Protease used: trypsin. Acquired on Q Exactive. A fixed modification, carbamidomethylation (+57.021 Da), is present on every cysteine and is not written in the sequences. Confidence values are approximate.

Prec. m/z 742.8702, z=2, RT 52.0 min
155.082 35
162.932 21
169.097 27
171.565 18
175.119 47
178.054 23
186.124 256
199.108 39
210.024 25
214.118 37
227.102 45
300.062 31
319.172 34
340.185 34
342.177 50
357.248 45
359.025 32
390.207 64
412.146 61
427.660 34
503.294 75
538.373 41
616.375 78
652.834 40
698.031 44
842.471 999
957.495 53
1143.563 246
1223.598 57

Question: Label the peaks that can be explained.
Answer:
  175.12 y1 +R
  319.17 y3 +SG
  390.21 y4 +A
  503.29 y5 +L
  616.38 y6 +L
  842.47 y8 +PE
  957.50 y9 +D
  1143.56 y11 +AD
  214.12 b2 +NV
  342.18 b3 +Q
  186.12 a2
  199.11 internal PE-CO
  227.10 internal PE
  340.19 internal PEL

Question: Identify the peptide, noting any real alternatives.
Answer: NVQADDPELLASGR [99%]

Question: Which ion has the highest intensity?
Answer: Ion y8 is the peak at m/z 842.471: the last 8 residues (PELLASGR), charge 1+.

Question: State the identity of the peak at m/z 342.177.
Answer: The peak at m/z 342.177 is assigned to b3, which represents the first 3 residues (NVQ), charge 1+.